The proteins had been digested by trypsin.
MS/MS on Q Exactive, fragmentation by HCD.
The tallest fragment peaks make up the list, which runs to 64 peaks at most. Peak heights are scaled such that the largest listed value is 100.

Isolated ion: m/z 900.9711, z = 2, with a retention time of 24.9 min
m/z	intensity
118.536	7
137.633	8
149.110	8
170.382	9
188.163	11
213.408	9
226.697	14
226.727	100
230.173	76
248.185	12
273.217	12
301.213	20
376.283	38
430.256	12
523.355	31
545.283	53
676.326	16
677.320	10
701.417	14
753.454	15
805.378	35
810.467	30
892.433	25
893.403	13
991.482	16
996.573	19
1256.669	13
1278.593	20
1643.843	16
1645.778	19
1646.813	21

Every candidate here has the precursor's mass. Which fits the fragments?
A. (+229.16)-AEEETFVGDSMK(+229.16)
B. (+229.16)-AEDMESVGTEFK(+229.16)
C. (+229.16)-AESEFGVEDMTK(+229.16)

The answer is B. The b and y ion matches total 3 for A, 13 for B and 3 for C.

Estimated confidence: firm, 99%
Peaks accounted for: 230.17 intact tag; 273.22 a1; 301.21 b1; 376.28 y1; 430.26 b2; 523.36 y2; 545.28 b3; 676.33 b4; 677.32 b4 isotope; 753.45 y4; 805.38 b5; 810.47 y5; 991.48 b7; 996.57 y7; 1256.67 y9; 1278.59 b10